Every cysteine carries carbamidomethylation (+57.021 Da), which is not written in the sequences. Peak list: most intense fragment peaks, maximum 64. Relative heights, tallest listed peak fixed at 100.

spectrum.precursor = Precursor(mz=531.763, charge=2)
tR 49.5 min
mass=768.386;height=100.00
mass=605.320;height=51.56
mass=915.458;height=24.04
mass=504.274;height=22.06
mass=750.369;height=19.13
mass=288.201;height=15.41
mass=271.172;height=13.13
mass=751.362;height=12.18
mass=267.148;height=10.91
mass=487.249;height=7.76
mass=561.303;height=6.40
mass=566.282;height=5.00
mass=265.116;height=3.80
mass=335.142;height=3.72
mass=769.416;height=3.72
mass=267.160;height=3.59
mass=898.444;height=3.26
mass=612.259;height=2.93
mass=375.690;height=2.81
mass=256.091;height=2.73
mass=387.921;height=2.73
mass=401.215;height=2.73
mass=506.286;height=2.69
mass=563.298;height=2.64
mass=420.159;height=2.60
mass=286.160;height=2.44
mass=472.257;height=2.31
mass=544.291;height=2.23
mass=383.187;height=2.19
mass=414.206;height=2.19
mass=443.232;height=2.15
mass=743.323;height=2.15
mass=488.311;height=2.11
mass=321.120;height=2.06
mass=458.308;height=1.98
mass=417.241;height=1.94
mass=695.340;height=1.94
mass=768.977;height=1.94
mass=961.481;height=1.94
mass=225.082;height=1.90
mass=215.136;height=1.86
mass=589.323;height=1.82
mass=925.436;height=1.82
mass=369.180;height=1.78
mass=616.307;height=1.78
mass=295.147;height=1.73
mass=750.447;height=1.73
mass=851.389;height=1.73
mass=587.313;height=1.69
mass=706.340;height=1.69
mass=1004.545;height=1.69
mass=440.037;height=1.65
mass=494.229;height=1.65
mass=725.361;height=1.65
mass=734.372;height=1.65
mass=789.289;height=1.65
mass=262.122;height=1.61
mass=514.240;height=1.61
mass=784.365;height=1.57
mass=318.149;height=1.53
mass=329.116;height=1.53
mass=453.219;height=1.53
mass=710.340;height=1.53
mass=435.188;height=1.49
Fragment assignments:
288.201  y2 +LR
417.241  y3 +E
504.274  y4 +S
605.320  y5 +T
768.386  y6 +Y
915.458  y7 +F
295.147  b2 +FF
271.172  y2-NH3
487.249  y4-NH3
587.313  y5-H2O
750.369  y6-H2O
751.362  y6-NH3
375.690  y6-H2O(2+)
898.444  y7-NH3
267.148  a2
265.116  internal YT
Top candidate: FFYTSELR (almost certain)
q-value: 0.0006; Observed mass: 1061.511 Da; Order not shown by the fragments: L7-R8

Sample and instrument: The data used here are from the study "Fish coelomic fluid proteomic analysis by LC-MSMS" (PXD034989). Digested with trypsin. Spectrometer: timsTOF Pro.